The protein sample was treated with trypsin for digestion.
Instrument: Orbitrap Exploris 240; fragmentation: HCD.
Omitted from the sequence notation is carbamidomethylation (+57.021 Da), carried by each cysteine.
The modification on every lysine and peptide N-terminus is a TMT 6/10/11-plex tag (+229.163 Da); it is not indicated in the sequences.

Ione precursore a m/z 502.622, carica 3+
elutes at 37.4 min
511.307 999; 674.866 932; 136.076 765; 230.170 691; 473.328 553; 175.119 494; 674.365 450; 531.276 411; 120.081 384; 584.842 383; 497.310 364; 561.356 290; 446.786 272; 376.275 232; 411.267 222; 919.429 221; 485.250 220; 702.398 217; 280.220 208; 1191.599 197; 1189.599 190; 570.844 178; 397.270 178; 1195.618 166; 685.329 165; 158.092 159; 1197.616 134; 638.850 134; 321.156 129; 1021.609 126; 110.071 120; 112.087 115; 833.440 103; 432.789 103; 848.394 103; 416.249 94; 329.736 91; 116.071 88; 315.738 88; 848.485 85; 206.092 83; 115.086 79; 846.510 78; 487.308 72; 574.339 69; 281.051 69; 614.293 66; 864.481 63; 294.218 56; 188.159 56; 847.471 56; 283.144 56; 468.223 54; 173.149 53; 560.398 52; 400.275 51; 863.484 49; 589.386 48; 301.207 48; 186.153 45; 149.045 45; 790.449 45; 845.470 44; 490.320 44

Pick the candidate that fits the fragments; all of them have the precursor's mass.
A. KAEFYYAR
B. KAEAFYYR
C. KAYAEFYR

C, peptide KAYAEFYR. b and y ions matched to peaks: 5 for A, 6 for B and 13 for C.

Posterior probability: 99%
Marked peaks: 511.31 b5^2+; 136.08 Imm-Y; 230.17 cleaved tag; 175.12 y1; 120.08 Imm-F; 584.84 b6^2+; 446.79 b4^2+; 411.27 b3^2+; 919.43 y7; 485.25 y3; 685.33 y5; 158.09 y1-17; 321.16 y2-17; 1021.61 b5; 112.09 Imm-R-17; 848.39 y6; 329.74 b2^2+; 614.29 y4; 294.22 b1^2+; 468.22 y3-17
Probable co-eluting peptide: AVSSQMIGQK (3+), giving 376.28 y1; 400.28 b2; 487.31 b3; 561.36 y3; 574.34 b4; 702.40 b5; 833.44 b6